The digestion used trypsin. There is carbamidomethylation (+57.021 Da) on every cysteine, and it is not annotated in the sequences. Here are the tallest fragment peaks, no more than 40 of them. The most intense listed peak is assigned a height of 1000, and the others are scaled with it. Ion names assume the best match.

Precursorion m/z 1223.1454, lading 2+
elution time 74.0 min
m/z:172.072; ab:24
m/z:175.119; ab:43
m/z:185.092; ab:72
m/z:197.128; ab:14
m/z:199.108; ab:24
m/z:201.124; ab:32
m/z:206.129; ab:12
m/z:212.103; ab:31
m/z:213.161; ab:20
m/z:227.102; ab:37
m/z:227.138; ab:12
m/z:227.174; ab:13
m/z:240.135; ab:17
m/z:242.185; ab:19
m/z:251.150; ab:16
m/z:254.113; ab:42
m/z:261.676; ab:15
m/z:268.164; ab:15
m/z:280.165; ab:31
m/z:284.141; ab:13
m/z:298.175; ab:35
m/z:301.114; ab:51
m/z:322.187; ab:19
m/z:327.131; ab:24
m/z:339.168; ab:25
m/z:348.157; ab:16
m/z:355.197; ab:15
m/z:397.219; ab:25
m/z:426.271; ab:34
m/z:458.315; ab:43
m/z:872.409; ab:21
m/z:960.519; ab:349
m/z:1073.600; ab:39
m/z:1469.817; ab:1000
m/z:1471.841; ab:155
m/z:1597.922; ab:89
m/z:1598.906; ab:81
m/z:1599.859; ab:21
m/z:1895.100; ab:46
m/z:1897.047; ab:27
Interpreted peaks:
y1 +R 175.119
y4 +ALV 458.315
y8 960.519
y9 +L 1073.600
y12 +PWI 1469.817
y13 +K 1597.922
y16 +PSI 1895.100
b2 +GN 172.072
b3 +E 301.114
internal SP 185.092
internal PE-28 199.108
internal SI 201.124
internal LV 213.161
internal PE 227.102
internal IL 227.174
internal IK 242.185
internal PSI-18 280.165
internal PW 284.141
internal PSI 298.175
internal YSP 348.157
internal PSIK 426.271
Assignment: GNEYSPSIKPWILPEFEALVR (very likely)
Mods: none
Chemical formula: C115H173N27O32
Mass error: +0.9 ppm
Share of listed intensity explained: 78%
Cleavages seen: 9 of 20
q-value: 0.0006
Observed mass: 2444.276 Da
Residues the ladder does not order: G1-N2, Y4-S5, P6-I8, P10-I12, P14-E17, A18-V20